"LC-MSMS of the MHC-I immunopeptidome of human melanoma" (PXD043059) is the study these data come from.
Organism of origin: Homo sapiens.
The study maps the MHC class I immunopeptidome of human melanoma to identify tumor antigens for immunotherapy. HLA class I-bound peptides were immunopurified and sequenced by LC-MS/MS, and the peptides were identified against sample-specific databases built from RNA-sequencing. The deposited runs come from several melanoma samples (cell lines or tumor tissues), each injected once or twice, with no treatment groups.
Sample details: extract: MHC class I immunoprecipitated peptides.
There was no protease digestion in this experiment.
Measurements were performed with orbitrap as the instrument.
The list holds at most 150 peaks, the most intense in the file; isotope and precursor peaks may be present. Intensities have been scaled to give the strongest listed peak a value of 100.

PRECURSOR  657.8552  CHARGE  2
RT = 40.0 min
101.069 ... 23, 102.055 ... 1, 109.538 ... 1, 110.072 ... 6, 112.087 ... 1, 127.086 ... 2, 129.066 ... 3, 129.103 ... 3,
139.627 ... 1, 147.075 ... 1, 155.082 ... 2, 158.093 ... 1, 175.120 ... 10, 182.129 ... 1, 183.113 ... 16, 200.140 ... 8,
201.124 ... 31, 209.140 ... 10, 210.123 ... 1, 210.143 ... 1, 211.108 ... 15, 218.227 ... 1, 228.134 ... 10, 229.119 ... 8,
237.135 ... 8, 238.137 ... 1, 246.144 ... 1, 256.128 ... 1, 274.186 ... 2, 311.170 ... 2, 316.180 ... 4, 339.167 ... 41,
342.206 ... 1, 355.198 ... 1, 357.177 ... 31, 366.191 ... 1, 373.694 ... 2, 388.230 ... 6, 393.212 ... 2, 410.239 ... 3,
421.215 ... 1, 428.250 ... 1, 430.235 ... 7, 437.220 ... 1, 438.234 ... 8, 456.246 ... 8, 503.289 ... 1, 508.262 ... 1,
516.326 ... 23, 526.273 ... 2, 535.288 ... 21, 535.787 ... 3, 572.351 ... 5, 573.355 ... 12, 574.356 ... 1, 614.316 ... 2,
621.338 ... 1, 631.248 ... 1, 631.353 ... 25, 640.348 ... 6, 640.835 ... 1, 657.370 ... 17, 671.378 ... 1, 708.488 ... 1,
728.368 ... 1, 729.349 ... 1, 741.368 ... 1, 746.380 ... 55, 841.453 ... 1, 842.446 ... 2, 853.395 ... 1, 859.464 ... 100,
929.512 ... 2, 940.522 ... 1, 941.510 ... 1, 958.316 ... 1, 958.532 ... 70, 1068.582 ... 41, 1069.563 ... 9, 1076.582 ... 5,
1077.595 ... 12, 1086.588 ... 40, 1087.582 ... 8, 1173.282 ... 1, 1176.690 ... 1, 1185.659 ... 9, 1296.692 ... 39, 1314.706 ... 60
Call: EVQVLDDKNVR 99%
Mods: none | Calculated monoisotopic mass: 1313.6939 Da | Precursor mass error: +1.5 ppm | Explained intensity: 76% | Bonds covered: 10 of 10 | Neutral mass: 1313.696 Da | Order not fixed by the main ion series: none
Fragment assignments: {"102.055": "a1", "112.087": "imm(R-NH3)", "158.093": "y1-NH3", "175.120": "y1", "200.140": "int. VQ-CO", "201.124": "a2", "211.108": "b2-H2O", "228.134": "int. VQ", "229.119": "b2", "274.186": "y2", "316.180": "y5++", "339.167": "b3-H2O", "357.177": "b3", "373.694": "y6++", "388.230": "y3", "428.250": "a4", "430.235": "y7++", "438.234": "b4-H2O", "456.246": "b4", "516.326": "y4", "535.288": "y9-NH3++", "535.787": "y9-NH3++ iso1", "631.353": "y5", "728.368": "y6-H2O", "729.349": "y6-NH3", "746.380": "y6", "841.453": "y7-H2O", "859.464": "y7", "940.522": "y8-H2O", "941.510": "y8-NH3", "958.532": "y8", "1068.582": "y9-H2O", "1069.563": "y9-NH3", "1086.588": "y9", "1087.582": "y9 iso1", "1185.659": "y10", "1314.706": "p"}